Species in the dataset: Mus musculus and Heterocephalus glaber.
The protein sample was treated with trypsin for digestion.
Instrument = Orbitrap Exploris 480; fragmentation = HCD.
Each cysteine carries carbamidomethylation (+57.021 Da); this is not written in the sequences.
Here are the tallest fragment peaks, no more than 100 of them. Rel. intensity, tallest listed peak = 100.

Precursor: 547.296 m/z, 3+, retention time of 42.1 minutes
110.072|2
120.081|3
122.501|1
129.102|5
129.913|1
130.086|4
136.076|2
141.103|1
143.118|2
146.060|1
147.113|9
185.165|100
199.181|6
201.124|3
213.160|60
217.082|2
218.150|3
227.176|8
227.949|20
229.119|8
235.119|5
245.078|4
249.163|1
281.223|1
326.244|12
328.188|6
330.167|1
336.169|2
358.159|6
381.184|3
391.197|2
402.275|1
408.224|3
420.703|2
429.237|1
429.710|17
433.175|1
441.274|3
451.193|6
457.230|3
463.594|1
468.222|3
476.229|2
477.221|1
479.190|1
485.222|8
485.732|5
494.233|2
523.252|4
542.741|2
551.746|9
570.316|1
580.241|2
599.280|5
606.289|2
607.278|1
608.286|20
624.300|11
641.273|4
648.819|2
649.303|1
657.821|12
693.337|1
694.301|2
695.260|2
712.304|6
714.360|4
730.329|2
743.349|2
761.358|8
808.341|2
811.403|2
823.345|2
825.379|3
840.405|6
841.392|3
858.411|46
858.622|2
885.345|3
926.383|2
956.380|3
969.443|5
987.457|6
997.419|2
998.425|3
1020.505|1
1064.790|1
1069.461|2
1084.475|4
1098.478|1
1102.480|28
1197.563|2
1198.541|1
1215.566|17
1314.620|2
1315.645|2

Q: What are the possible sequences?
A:
#1 VLLVIDEPHTDW(+3.99)AK (confidence 90%)

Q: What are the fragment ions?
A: 110.072 [immonium H], 129.102 [y1-H2O], 130.086 [y1-NH3], 147.113 [y1], 185.165 [a2], 199.181 [LL-CO internal], 201.124 [y2-NH3], 213.160 [b2], 217.082 [TD internal], 218.150 [y2], 227.176 [LL internal], 229.119 [ID internal], 235.119 [PH internal], 245.078 [DE internal], 326.244 [b3], 328.188 [VID internal], 336.169 [PHT internal], 358.159 [IDE internal], 381.184 [y6^2+], 391.197 [y3-NH3], 408.224 [y3], 420.703 [y7-H2O^2+], 429.710 [y7^2+], 441.274 [LVID internal], 451.193 [PHTD internal], 457.230 [VIDE internal], 479.190 [DEPH internal], 485.222 [y8-H2O^2+], 494.233 [y8^2+], 523.252 [y4], 542.741 [y9-H2O^2+], 551.746 [y9^2+], 599.280 [y10-H2O^2+], 606.289 [y5-H2O], 607.278 [y5-NH3], 608.286 [y10^2+], 624.300 [y5], 641.273 [PHTDW(+3.99) internal], 648.819 [y11-H2O^2+], 649.303 [y11-NH3^2+], 657.821 [y11^2+], 712.304 [PHTDW(+3.99)A internal], 714.360 [y12^2+], 743.349 [y6-H2O], 761.358 [y6], 840.405 [y7-H2O], 841.392 [y7-NH3], 858.411 [y7], 969.443 [y8-H2O], 987.457 [y8], 1084.475 [y9-H2O], 1102.480 [y9], 1197.563 [y10-H2O], 1198.541 [y10-NH3], 1215.566 [y10]

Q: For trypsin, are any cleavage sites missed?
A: Missed sites: 0.

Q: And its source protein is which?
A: Synapsin-1 (Syn1, O88935, Mus musculus), residues 115 to 128 (not unique: other genes encoding it, 2).

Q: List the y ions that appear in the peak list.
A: y1, y2, y3, y4, y5, y6, y7, y8, y9, y10, y11 and y12.

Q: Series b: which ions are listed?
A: b2 and b3.